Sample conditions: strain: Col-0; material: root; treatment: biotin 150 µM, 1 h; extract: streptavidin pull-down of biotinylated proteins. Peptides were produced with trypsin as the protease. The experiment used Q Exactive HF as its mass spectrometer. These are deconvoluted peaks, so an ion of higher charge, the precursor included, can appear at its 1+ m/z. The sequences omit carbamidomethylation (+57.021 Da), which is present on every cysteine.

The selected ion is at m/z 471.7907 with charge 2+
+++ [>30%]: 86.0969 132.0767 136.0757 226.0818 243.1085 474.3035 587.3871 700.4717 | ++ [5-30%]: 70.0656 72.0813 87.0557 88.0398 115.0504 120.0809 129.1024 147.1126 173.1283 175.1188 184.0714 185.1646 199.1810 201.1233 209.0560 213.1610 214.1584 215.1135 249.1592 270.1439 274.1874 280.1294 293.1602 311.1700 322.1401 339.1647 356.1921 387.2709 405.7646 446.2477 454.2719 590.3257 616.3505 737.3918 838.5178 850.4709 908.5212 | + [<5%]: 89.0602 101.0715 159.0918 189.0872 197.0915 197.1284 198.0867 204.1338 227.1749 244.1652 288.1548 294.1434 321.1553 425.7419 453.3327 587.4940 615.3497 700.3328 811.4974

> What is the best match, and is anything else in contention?
NQLLSLVR, 0.99

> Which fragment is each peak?
72.0813 immonium V, 86.0969 immonium L/I, 87.0557 a1, 101.0715 immonium Q, 173.1283 internal-LS-CO, 175.1188 y1, 185.1646 internal-LV-CO, 199.1810 internal-LL-CO, 201.1233 internal-LS, 213.1610 internal-LV, 215.1135 a2, 226.0818 b2-NH3, 227.1749 internal-LL, 243.1085 b2, 274.1874 y2, 339.1647 b3-NH3, 356.1921 b3, 387.2709 y3, 405.7646 y7-H2O 2+, 474.3035 y4, 587.3871 y5, 700.4717 y6, 811.4974 y7-NH3

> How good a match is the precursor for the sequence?
Against the calculated m/z of 471.7902, the error is +1.1 ppm.

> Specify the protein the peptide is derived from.
Transcription initiation factor IIE subunit beta (At4g20330, A0A178UVI2), residues 140 to 147.

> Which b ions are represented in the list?
b2 and b3.